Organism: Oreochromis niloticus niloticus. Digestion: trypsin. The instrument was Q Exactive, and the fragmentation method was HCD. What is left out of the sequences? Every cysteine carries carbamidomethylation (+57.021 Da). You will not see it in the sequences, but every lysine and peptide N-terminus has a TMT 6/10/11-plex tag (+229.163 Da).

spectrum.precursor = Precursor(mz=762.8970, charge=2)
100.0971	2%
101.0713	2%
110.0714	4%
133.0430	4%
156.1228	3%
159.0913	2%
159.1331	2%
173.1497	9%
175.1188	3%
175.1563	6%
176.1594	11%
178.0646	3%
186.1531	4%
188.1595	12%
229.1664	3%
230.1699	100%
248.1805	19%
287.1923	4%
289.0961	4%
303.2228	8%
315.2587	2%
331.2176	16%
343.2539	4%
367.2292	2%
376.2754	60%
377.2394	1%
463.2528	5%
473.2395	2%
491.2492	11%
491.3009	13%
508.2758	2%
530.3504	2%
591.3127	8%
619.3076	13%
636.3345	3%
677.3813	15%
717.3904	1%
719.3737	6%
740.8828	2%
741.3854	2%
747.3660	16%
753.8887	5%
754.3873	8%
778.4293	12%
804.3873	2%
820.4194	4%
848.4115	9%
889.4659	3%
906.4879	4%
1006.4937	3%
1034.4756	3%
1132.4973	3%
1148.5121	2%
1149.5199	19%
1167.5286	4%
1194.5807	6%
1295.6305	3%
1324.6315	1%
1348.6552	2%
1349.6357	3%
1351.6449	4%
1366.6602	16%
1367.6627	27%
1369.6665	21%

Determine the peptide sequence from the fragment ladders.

The precursor has m/z 762.8970 and charge 2+, which gives a neutral mass of 1523.779 Da.

From the C-terminus, the y series, with water plus one proton (19.018) as its origin:
y1 376.2754: +357.2576 = K(+229.16)
y2 491.3009: +115.0255 = D
y3 677.3813: +186.0804 = W
y4 778.4293: +101.0480 = T
y5 906.4879: +128.0586 = Q
y7 1194.5807: +288.0928 = a gap, perhaps C(+57.02) + Q
From the end of the y ladder to the whole peptide (MH+): 330.21 = T with the terminal +229.16

In the b series, reading runs from the N-terminus and begins at a proton (1.007):
b1 331.2176: +330.2103 = T with the terminal +229.16
b2 491.2492: +160.0316 = C(+57.02)
b3 619.3076: +128.0584 = Q
b4 747.3660: +128.0584 = Q
b5 848.4115: +101.0455 = T
b7 1149.5199: +301.1084 = a gap, perhaps D + W
Whole peptide (MH+, less water) minus the last b ion: 357.26 = K(+229.16)

Peptide: TCQQTWDK | calculated mass: 1523.781 Da.

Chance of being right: 99%
Peak labels:
y1: 376.2754
y2: 491.3009
y3: 677.3813
y4: 778.4293
y5: 906.4879
y7: 1194.5807
b1: 331.2176
b2: 491.2492
b3: 619.3076
b4: 747.3660
b5: 848.4115
b7: 1149.5199
y5-NH3: 889.4659
b2-H2O: 473.2395
b7-NH3: 1132.4973
a1: 303.2228
a2: 463.2528
a3: 591.3127
a4: 719.3737
a5: 820.4194
parent-H2O²⁺: 753.8887
parent-NH3²⁺: 754.3873
CQ internal: 289.0961
Q immonium: 101.0713
C(cam) immonium: 133.0430
W immonium: 159.0913
tag ion: 230.1699